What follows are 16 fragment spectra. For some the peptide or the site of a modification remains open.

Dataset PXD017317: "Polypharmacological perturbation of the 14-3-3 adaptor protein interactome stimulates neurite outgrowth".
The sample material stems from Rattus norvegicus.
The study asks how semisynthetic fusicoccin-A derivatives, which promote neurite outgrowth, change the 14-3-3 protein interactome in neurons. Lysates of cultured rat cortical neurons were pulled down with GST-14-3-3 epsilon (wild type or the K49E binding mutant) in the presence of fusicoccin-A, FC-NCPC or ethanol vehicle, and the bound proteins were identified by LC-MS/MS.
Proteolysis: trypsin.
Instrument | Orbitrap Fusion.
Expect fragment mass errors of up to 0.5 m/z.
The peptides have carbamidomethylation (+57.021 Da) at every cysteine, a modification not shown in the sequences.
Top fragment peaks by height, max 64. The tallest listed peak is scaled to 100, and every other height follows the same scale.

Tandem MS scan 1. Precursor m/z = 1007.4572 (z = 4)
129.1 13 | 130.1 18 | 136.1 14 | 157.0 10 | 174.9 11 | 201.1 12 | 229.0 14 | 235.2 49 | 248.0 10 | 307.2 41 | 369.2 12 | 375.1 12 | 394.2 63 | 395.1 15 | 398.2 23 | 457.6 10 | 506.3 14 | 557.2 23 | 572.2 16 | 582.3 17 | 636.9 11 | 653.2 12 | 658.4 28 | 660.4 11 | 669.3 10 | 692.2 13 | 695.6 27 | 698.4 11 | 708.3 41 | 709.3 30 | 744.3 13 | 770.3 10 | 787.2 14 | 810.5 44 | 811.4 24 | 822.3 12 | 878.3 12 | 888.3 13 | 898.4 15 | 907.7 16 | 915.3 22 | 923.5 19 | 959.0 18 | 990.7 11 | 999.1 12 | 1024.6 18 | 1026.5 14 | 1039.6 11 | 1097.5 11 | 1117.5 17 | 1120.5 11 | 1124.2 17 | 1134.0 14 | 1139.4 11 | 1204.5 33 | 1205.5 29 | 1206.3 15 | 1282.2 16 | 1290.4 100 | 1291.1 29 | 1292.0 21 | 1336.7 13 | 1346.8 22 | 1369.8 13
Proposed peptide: IRQPSIDLTDDDQTSSVPHSAISDIMSSDQETYSCK [high, 99%]
Theoretical neutral mass: 4025.8106 Da
Precursor mass error: -2.7 ppm
Ion assignments:
1290.4	b(24) 2+
394.2	y(3)
810.5	b(7)
307.2	y(2)
1204.5	y(10)
1205.5	y(10) isotope
658.4	y(5)
695.6	b(6)
811.4	b(7) isotope
557.2	y(4)
398.2	b(3)
1346.8	b(25) 2+
915.3	y(7)
923.5	b(8)
130.1	y(1)-NH3
1024.6	b(9)
582.3	b(5)
1117.5	y(9)
395.1	y(3) isotope
898.4	y(7)-NH3 or b(25) 3+
136.1	imm(Y)
129.1	y(1)-H2O
1097.5	b(20) 2+
770.3	y(6)-NH3

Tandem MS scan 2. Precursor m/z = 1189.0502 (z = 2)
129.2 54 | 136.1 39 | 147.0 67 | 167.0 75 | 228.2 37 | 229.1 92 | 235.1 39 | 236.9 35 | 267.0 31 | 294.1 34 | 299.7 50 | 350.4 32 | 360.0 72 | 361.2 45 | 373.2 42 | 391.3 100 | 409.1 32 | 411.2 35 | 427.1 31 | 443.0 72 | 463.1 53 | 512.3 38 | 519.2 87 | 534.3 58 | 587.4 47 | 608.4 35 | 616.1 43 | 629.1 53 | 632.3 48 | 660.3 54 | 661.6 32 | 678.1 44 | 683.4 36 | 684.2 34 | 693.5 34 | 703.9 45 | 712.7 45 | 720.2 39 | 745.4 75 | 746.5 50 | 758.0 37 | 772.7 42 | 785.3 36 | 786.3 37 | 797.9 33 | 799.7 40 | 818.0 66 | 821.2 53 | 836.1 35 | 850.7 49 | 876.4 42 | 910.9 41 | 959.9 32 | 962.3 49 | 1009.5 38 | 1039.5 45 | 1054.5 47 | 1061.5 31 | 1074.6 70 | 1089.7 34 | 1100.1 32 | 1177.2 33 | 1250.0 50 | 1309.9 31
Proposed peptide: IDMYADGTQDLM[Oxidation]MMIIGAPFK [low, 50%] or IDMYADGTQDLMM[Oxidation]MIIGAPFK [very low, 35%]
Ion assignments, assuming the first:
391.3	y(3)
229.1	b(2)
519.2	y(5)
745.4	y(7)
360.0	b(3)
147.0	y(1)
632.3	y(6)
373.2	y(3)-H2O
876.4	y(8)
136.1	imm(Y)
1009.5	y(18) 2+
294.1	y(2)

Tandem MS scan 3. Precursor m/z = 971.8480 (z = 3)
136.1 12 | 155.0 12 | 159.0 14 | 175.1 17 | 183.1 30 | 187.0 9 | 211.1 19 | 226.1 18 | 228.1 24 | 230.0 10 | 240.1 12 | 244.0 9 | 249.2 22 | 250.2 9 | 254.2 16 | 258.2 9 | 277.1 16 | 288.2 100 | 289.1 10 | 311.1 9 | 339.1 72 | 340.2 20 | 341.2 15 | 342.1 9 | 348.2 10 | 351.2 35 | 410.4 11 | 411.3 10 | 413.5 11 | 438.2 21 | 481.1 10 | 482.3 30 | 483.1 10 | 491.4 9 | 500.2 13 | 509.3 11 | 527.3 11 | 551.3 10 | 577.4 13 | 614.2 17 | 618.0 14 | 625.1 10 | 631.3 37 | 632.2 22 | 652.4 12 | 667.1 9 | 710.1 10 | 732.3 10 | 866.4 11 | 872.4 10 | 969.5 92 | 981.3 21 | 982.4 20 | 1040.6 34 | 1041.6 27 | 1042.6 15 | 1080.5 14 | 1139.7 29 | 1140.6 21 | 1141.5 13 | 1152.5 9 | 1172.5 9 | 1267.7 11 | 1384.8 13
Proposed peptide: VNHMPSTVDVATALPLQVAPAAVPMDLR [fairly high, 90%]
Theoretical neutral mass: 2912.5252 Da
Precursor mass error: -1.0 ppm
Protein: Histone deacetylase 4 (Hdac4, Q99P99)
Ion assignments:
288.2	y(2)
969.5	y(9)
631.3	y(5)
351.2	b(3)
1040.6	y(10)
482.3	b(4)
1139.7	y(11)
1041.6	y(10) isotope
981.3	b(9)
1140.6	y(11) isotope
175.1	y(1)
614.2	y(5)-NH3
1080.5	b(10)
1267.7	y(12)
866.4	b(8)
872.4	y(8)
710.1	b(14)-H2O 2+
491.4	b(9) 2+

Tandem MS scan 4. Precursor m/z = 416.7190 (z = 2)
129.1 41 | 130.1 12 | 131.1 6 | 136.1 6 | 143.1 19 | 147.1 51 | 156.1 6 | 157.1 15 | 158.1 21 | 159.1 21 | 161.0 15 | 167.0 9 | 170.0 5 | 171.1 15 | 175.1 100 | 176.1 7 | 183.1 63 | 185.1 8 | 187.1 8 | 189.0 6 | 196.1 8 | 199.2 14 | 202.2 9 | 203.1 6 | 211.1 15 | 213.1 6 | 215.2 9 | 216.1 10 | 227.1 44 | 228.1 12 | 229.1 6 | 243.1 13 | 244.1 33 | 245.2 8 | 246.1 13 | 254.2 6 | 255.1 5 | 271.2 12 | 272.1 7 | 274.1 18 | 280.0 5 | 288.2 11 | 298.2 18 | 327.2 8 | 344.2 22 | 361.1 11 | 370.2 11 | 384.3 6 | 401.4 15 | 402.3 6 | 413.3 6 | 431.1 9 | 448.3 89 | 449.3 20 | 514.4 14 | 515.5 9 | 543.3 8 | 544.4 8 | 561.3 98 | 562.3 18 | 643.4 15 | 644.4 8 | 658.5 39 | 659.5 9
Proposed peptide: SSPLSWR [high, 99%]
Theoretical neutral mass: 831.4239 Da
Precursor mass error: -0.5 ppm
Ion assignments:
175.1	y(1) or b(2)
561.3	y(4)
448.3	y(3)
147.1	a(2)
658.5	y(5)
244.1	a(3)
344.2	y(2)-NH3
158.1	y(1)-NH3 or b(2)-NH3
159.1	imm(W)
449.3	y(3) isotope
562.3	y(4) isotope
157.1	b(2)-H2O or y(1)-H2O
361.1	y(2)
659.5	y(5) isotope
254.2	b(3)-H2O

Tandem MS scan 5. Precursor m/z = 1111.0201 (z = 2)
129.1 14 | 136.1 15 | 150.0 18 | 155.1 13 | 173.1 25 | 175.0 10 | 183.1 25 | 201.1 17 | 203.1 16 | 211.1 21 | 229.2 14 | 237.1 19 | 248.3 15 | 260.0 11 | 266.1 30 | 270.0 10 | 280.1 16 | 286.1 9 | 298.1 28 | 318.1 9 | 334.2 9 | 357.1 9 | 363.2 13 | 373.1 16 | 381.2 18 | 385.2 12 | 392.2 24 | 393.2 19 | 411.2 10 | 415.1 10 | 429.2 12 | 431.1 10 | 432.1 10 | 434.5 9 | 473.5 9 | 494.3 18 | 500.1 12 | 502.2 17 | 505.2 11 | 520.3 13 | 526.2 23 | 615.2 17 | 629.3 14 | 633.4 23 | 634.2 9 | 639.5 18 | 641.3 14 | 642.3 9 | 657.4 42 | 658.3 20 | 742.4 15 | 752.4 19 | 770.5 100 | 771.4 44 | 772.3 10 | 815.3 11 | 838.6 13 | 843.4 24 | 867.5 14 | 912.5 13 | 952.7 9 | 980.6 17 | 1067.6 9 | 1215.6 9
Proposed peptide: HKDLYLPLSLDDSDSLGDSM [high, 99%]
Theoretical neutral mass: 2220.0256 Da
Precursor mass error: +0.0 ppm
Protein: Neuronal migration protein doublecortin (Dcx, Q9ESI7)
Ion assignments:
770.5	b(6)
771.4	b(6) isotope
657.4	b(5)
266.1	b(2)
658.3	b(5) isotope
237.1	y(2)
752.4	b(6)-H2O
381.2	b(3)
150.0	y(1)
494.3	b(4)
980.6	b(8)
136.1	imm(Y)
742.4	a(6)
629.3	a(5)
867.5	b(7)
363.2	b(3)-H2O
1067.6	b(9)

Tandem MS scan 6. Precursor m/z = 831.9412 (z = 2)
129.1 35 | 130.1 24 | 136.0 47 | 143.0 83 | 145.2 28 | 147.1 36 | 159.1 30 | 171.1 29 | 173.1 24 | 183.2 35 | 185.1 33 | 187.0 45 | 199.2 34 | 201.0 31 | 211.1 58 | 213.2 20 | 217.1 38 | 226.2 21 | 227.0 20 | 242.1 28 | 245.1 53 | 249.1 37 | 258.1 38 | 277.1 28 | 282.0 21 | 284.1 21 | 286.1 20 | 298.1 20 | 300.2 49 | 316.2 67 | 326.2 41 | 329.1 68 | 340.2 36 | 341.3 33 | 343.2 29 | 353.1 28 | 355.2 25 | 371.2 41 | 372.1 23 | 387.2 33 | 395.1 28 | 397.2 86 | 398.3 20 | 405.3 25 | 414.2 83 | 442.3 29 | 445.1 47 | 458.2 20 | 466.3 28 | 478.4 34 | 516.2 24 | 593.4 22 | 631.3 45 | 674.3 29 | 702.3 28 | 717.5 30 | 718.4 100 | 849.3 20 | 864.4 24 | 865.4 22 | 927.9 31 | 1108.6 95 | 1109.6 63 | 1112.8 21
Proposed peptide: AAEGLLPFAEADAFLK [fairly high, 90%]
Theoretical neutral mass: 1661.8665 Da
Precursor mass error: +0.8 ppm
Protein: MAP7 domain-containing protein 1 (Map7d1, A0A8I5ZM56)
Ion assignments:
1108.6	y(10)
143.0	b(2)
329.1	b(4)
1109.6	y(10) isotope
147.1	y(1)
129.1	y(1)-H2O
478.4	y(4)
442.3	b(5)
242.1	y(2)-H2O
864.4	y(8)
593.4	y(5)

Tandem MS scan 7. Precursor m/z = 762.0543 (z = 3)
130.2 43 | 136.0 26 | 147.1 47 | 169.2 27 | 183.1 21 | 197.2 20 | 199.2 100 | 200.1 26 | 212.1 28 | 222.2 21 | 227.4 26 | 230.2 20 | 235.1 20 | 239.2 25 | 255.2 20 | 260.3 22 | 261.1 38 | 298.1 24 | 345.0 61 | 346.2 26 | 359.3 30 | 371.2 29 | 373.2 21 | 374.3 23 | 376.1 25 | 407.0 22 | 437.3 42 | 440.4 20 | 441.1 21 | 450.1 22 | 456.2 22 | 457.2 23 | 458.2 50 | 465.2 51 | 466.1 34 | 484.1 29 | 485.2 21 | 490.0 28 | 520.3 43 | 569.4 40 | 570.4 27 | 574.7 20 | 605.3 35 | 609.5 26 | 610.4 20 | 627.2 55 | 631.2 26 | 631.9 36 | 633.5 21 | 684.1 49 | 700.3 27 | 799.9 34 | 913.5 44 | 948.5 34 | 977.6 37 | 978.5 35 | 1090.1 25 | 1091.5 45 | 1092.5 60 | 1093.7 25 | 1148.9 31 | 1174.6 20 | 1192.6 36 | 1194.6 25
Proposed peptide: DCSNLQDQADILYILYVIK [fairly high, 90%]
Theoretical neutral mass: 2283.1457 Da
Precursor mass error: -2.0 ppm
Ion assignments:
627.2	y(10) 2+
147.1	y(1)
569.4	y(9) 2+
359.3	y(3)
700.3	b(6)-H2O
136.0	imm(Y)
631.2	b(11) 2+
456.2	y(7) 2+
260.3	y(2)
574.7	b(10) 2+

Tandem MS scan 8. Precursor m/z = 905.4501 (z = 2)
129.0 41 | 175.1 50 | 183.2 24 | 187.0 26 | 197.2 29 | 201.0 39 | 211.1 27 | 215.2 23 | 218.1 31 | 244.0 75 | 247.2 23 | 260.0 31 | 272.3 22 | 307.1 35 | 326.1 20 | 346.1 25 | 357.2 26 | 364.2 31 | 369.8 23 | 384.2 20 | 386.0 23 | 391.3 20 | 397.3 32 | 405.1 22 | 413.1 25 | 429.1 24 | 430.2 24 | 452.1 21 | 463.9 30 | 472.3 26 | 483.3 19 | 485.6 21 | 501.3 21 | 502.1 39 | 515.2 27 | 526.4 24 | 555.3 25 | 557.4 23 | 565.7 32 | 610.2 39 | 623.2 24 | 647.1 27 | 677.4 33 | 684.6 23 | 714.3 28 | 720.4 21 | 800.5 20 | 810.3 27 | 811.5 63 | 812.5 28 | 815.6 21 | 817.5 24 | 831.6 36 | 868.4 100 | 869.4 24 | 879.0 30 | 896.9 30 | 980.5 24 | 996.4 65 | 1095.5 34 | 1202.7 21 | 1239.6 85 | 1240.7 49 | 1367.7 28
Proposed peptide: LTLDQGSVQGPPPESER [high, 99%]
Theoretical neutral mass: 1808.8905 Da
Precursor mass error: -2.7 ppm
Ion assignments:
868.4	y(8)
1239.6	y(12)
996.4	y(9)
811.5	y(7)
175.1	y(1)
1240.7	y(12) isotope
610.2	b(6)-H2O
1095.5	y(10)
896.9	precursor-H2O 2+
197.2	b(2)-H2O
812.5	y(7) isotope
1367.7	y(13)
714.3	y(6)
187.0	a(2)
869.4	y(8) isotope
684.6	y(13) 2+
215.2	b(2)
391.3	y(3)

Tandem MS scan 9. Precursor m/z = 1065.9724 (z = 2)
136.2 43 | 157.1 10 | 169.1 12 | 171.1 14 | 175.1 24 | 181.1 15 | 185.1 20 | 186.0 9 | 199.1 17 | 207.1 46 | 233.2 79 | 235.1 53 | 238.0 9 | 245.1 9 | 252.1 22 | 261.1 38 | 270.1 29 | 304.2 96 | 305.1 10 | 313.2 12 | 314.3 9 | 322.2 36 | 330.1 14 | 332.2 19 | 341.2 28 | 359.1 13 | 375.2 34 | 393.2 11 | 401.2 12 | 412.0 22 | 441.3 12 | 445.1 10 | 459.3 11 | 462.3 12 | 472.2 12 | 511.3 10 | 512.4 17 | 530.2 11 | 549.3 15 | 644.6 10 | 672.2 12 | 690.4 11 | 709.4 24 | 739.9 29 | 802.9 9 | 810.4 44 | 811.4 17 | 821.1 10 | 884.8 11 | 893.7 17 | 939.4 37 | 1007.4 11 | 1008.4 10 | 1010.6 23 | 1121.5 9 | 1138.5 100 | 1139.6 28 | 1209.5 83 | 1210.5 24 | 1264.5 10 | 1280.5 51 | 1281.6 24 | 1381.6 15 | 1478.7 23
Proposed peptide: SFSAPYPTAAAGAETCSSAER [high, 99%]
Theoretical neutral mass: 2129.9324 Da
Precursor mass error: -1.0 ppm
Protein: Dishevelled-binding antagonist of beta-catenin 3 (Dact3, M0R4J7)
Ion assignments:
1138.5	y(11)
304.2	y(2)
1209.5	y(12)
235.1	b(2)
1280.5	y(13)
207.1	a(2)
810.4	y(7)
136.2	imm(Y)
939.4	y(8)
322.2	b(3)
375.2	y(3)
739.9	y(15) 2+
1139.6	y(11) isotope
175.1	y(1)
1281.6	y(13) isotope
1210.5	y(12) isotope
709.4	y(6)
1010.6	y(9)
1478.7	y(15)
811.4	y(7) isotope
549.3	y(5)
1381.6	y(14)
462.3	y(4)
472.2	b(5)-H2O
393.2	b(4)
157.1	y(1)-H2O
445.1	y(4)-NH3
1121.5	b(12)

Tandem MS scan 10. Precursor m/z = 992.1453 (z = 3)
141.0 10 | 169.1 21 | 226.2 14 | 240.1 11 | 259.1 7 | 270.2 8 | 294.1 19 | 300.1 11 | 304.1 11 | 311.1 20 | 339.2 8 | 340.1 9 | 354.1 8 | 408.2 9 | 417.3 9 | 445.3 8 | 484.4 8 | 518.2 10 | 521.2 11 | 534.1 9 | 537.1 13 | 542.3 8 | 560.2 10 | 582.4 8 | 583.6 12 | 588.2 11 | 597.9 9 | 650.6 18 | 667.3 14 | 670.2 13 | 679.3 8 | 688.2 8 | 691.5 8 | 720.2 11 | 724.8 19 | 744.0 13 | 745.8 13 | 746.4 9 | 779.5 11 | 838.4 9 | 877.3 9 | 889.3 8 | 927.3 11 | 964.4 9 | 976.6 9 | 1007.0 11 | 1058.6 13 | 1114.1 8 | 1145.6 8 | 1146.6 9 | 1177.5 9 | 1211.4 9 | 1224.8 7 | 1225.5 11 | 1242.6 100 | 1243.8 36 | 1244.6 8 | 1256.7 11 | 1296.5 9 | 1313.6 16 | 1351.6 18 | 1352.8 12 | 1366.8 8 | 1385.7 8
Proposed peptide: KASSYQQGGGAMANPAAAAPSPQLSSEIER [fairly high, 90%]
Theoretical neutral mass: 2973.4250 Da
Precursor mass error: -3.7 ppm
Ion assignments:
1242.6	y(11)
1243.8	y(11) isotope
724.8	b(15) 2+
1351.6	b(14)
1313.6	y(12)
1058.6	y(9)
1352.8	b(14) isotope
304.1	y(2)
720.2	y(6)
518.2	b(11) 2+
417.3	y(3) or y(7) 2+
964.4	b(10)
1146.6	y(24)-H2O 2+
270.2	b(3)-NH3
1366.8	y(13)-H2O
1145.6	y(10)
889.3	b(9)-H2O
259.1	a(3)

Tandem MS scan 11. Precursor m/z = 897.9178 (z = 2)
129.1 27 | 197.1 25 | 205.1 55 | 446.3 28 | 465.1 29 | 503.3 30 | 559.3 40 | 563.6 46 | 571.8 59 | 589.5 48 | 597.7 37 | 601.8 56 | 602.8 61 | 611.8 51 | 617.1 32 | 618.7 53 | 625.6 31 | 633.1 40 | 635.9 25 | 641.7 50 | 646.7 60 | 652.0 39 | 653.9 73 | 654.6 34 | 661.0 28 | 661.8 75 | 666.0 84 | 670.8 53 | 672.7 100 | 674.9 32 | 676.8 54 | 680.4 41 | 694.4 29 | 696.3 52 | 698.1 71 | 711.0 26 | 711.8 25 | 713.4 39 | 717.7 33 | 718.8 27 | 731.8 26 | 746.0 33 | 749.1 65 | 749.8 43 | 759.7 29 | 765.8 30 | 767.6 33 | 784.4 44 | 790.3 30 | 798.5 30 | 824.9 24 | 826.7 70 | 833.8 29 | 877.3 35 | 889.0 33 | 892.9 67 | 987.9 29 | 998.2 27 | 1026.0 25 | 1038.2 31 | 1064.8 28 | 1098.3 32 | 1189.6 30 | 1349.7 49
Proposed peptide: CREESSKQESQLGEK [high, 99%]
Theoretical neutral mass: 1793.8214 Da
Precursor mass error: -0.2 ppm
Ion assignments:
1349.7	y(12)
877.3	b(7)
889.0	precursor-H2O 2+
790.3	y(7)
446.3	y(4) or b(3)
129.1	y(1)-H2O
731.8	b(12) 2+
824.9	b(14) 2+

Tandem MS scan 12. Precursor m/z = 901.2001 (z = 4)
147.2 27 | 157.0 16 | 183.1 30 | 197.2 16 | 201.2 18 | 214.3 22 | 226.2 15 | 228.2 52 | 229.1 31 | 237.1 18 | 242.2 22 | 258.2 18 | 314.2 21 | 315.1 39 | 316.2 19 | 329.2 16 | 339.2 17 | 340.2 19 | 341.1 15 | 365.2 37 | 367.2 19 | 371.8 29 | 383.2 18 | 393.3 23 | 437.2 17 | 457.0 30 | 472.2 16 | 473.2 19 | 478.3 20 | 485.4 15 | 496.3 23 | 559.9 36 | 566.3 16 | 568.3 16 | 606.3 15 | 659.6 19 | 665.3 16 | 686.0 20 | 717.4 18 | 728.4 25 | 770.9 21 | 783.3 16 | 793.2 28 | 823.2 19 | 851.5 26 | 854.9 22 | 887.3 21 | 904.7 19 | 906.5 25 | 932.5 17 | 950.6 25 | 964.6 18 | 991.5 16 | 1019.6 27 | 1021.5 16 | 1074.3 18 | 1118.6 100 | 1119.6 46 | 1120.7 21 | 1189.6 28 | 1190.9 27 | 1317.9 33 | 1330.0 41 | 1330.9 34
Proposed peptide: LDSSGGSVQLPDTSISIHVPEGHVAPGETQQISMK [fairly high, 90%]
Theoretical neutral mass: 3600.7730 Da
Precursor mass error: -0.5 ppm
Protein: SH3 domain-binding protein 4 (Sh3bp4, Q9JJS5)
Ion assignments:
1118.6	y(10)
1119.6	y(10) isotope
1330.0	y(25) 2+
365.2	y(3)
559.9	y(10) 2+
183.1	y(3) 2+
1189.6	y(11)
147.2	y(1)
478.3	y(4)
904.7	y(17) 2+
964.6	y(8) or y(18)-NH3 2+
201.2	a(2)
1021.5	y(9)
606.3	y(5)

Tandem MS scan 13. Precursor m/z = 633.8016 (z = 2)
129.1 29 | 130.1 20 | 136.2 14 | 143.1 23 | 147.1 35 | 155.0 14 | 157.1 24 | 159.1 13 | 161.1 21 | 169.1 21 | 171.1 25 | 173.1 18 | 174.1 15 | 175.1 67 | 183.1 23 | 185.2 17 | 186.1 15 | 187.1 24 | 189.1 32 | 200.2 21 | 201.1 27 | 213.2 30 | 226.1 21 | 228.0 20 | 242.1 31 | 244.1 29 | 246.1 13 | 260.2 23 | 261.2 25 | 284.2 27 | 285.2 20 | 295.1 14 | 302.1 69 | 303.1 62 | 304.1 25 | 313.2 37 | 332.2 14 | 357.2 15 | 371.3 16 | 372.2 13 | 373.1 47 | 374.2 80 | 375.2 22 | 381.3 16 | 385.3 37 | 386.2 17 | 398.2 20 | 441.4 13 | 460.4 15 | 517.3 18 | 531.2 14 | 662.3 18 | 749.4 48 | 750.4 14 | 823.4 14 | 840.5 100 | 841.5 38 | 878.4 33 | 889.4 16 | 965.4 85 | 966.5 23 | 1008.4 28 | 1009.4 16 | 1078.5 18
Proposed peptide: STLSESMQLDR [high, 99%]
Theoretical neutral mass: 1265.5922 Da
Precursor mass error: -2.8 ppm
Protein: Neuron navigator 3 (Nav3, A0A8I6ANV3)
Ion assignments:
965.4	y(8)
302.1	b(3)
175.1	y(1)
749.4	y(6)
385.3	y(3)-H2O
878.4	y(7)
189.1	b(2)
284.2	b(3)-H2O
171.1	b(2)-H2O
157.1	y(1)-H2O
966.5	y(8) isotope
161.1	a(2)
662.3	y(5)
1078.5	y(9)
750.4	y(6) isotope

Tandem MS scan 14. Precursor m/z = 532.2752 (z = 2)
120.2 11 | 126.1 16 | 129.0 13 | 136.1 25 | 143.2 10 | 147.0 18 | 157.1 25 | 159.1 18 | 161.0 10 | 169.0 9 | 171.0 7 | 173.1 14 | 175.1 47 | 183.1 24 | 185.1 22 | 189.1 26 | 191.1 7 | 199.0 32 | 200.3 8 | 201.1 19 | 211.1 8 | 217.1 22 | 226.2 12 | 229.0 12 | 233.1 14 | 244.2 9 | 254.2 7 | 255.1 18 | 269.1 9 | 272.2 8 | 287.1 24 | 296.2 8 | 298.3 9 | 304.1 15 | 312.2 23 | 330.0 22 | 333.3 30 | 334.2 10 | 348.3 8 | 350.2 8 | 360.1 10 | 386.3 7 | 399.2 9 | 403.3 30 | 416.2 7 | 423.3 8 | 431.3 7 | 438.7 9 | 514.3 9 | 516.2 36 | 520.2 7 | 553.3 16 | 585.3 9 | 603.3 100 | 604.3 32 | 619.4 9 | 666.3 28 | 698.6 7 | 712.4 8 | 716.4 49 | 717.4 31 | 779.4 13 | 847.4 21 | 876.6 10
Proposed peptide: ESMLSLVER [high, 99%]
Theoretical neutral mass: 1062.5379 Da
Precursor mass error: -2.0 ppm
Protein: GTP-binding protein Rit2 (Rit2, Q5BJQ5)
Ion assignments:
603.3	y(5)
716.4	y(6)
175.1	y(1)
516.2	y(4)
604.3	y(5) isotope
199.0	b(2)-H2O
403.3	y(3)
189.1	a(2)
157.1	y(1)-H2O
287.1	y(2)-NH3
330.0	b(3)-H2O
217.1	b(2)
847.4	y(7)
304.1	y(2)
348.3	b(3)
386.3	y(3)-NH3
520.2	a(5)

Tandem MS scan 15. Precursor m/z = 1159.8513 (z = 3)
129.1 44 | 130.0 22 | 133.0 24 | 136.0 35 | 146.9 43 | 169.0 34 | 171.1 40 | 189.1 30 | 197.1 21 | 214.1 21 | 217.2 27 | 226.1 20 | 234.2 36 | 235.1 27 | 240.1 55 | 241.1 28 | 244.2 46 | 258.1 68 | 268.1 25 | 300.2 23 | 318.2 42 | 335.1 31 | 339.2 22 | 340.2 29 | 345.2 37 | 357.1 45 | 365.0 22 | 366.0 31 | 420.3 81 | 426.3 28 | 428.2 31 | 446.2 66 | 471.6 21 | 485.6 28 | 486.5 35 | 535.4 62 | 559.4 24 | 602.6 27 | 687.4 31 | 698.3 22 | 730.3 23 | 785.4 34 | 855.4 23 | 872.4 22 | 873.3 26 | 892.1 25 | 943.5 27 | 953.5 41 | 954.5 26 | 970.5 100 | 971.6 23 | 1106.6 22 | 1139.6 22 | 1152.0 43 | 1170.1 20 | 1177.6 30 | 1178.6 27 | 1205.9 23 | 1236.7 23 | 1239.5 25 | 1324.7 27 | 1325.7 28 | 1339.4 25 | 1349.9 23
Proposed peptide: TSEQLDQPVAACGFNHNGNIFAYASSYDWSK [high, 98%]
Theoretical neutral mass: 3476.5368 Da
Precursor mass error: -1.4 ppm
Protein: mRNA export factor (Rae1, Q3SWS8)
Ion assignments:
420.3	y(3)
446.2	b(4)
535.4	y(4)
129.1	y(1)-H2O
318.2	b(3)
234.2	y(2)
136.0	imm(Y)
785.4	y(6)
428.2	b(4)-H2O
1177.6	y(10)
189.1	b(2)
1324.7	y(11)
217.2	y(2)-NH3
1178.6	y(10) isotope
943.5	y(8)
268.1	y(4) 2+
559.4	b(5)
300.2	b(3)-H2O
855.4	y(7)-NH3
872.4	y(7)
698.3	y(5)
1106.6	y(9)

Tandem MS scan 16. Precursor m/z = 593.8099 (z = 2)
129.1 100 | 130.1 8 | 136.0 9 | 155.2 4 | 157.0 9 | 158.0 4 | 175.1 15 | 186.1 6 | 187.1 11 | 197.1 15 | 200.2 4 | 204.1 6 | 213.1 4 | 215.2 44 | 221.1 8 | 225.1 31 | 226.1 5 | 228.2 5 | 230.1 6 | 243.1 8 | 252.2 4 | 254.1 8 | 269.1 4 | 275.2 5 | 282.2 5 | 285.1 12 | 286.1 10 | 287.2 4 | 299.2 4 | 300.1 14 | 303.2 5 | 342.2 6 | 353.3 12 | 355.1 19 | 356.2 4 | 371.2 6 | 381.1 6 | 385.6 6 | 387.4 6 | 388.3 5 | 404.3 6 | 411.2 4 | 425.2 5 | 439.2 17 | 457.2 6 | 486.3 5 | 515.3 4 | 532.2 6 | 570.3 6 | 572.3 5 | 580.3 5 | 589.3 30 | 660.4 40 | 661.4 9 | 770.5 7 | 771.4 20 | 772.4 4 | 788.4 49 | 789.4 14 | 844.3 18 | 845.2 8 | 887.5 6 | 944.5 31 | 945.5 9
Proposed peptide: ELGVQAGQTQR [high, 99%]
Theoretical neutral mass: 1185.6102 Da
Precursor mass error: -4.2 ppm
Protein: Janus kinase and microtubule-interacting protein 1 (Jakmip1, Q3SWS9)
Ion assignments:
788.4	y(7)
215.2	a(2)
660.4	y(6)
944.5	y(9)
225.1	b(2)-H2O
589.3	y(5)
771.4	y(7)-NH3
175.1	y(1)
789.4	y(7) isotope
300.1	b(3)
285.1	y(2)-H2O
945.5	y(9) isotope
661.4	y(6) isotope
157.0	y(1)-H2O
243.1	b(2)
404.3	y(3)
570.3	a(6)
887.5	y(8)
532.2	y(4)
381.1	b(4)-H2O
371.2	a(4)
282.2	b(3)-H2O
303.2	y(2)
580.3	b(6)-H2O
572.3	y(5)-NH3
515.3	y(4)-NH3
772.4	y(7)-NH3 isotope